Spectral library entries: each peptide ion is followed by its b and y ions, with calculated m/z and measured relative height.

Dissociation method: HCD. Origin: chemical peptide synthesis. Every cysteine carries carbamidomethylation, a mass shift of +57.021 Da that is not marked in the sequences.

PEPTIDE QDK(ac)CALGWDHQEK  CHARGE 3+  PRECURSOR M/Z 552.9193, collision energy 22
147.113 = 0.10 y1, 244.093 = 0.06 b2, 271.140 = 0.22 y4^2, 328.654 = 0.06 y5^2, 404.214 = 0.06 y3
421.693 = 0.18 y6^2, 450.204 = 0.85 y7^2, 506.746 = 0.41 y8^2, 542.265 = 0.59 y9^2, 622.280 = 1.00 y10^2
627.272 = 0.18 b10^2, 645.266 = 0.25 b5, 656.300 = 0.24 y5, 707.333 = 0.40 y11^2, 755.823 = 0.10 b12^2
764.846 = 0.38 y12^2, 815.372 = 0.07 b7, 899.401 = 0.46 y7

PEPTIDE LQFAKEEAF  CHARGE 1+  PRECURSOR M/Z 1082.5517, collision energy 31
242.150 = 1.00 b2, 389.218 = 0.82 b3, 460.255 = 0.33 b4, 623.304 = 0.38 y5, 694.341 = 0.17 y6
717.393 = 0.59 b6, 841.409 = 0.21 y7, 846.436 = 0.50 b7, 917.473 = 0.27 b8

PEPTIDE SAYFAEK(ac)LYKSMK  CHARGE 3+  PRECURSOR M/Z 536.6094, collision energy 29
147.113 = 0.08 y1, 159.076 = 0.21 b2, 278.153 = 0.03 y2, 322.140 = 0.08 b3, 365.185 = 0.10 y3
470.270 = 0.07 y7^2, 493.280 = 0.06 y4, 534.792 = 0.12 y8^2, 570.310 = 0.72 y9^2, 643.844 = 0.91 y10^2
656.344 = 0.11 y5, 725.376 = 1.00 y11^2, 760.895 = 0.09 y12^2, 769.428 = 0.11 y6, 939.533 = 0.09 y7
1068.576 = 0.08 y8, 1139.613 = 0.13 y9, 1286.681 = 0.02 y10

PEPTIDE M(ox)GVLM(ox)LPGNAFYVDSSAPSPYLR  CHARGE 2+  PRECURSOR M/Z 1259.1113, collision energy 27
175.119 = 0.09 y1, 304.133 = 0.22 b3, 417.217 = 0.12 b4, 548.319 = 0.11 y4, 564.252 = 0.28 b5
677.336 = 0.48 b6, 732.404 = 0.41 y6, 803.441 = 0.17 y7, 890.473 = 0.08 y8, 920.947 = 0.25 y17^2
977.505 = 0.32 y9, 1016.490 = 0.09 b10, 1051.007 = 0.04 y19^2, 1092.532 = 0.19 y10, 1107.549 = 0.06 y20^2
1163.559 = 0.06 b11, 1191.600 = 0.14 y11, 1354.664 = 0.22 y12, 1501.732 = 0.16 y13, 1572.769 = 0.10 y14
1686.812 = 0.07 y15, 1743.834 = 0.04 y16, 1785.819 = 0.06 b17, 1840.886 = 1.00 y17, 1953.970 = 0.11 y18